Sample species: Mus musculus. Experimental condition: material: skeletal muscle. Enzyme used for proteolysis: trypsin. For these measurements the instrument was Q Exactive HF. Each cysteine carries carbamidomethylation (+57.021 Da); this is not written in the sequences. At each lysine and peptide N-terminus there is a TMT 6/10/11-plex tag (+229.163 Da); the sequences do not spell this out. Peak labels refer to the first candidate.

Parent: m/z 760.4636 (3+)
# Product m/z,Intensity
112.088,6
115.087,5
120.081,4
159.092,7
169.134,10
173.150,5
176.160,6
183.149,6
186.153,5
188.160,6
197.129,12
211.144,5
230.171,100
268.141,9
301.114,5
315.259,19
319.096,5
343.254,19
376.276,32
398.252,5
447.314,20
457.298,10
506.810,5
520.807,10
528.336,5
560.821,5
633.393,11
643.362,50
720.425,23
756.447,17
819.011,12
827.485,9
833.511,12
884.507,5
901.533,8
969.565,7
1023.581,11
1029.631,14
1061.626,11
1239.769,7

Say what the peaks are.
112.088 → Imm-R-NH3
159.092 → Imm-W
169.134 → internal PV-CO
183.149 → internal PL-CO
197.129 → internal PV
211.144 → internal PL
230.171 → tag ion
301.114 → internal NAD
315.259 → a1
343.254 → b1
376.276 → y1
398.252 → internal IAGR
447.314 → y2
457.298 → b2
506.810 → y7-NH3++
520.807 → b8++
528.336 → b3
560.821 → b9-NH3++
633.393 → y3
643.362 → b4
720.425 → y4
756.447 → b5
819.011 → y13++
827.485 → b6
833.511 → y5
884.507 → b7
1023.581 → b8-NH3
1029.631 → y7
1239.769 → y9

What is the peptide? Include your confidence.
INADIAGRPLPVISWAK - 0.99

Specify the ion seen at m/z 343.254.
Ion b1 is the peak at m/z 343.254: the first residue (I), charge 1+.

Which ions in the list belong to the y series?
y1, y2, y3, y4, y5, y7, y9 and y13.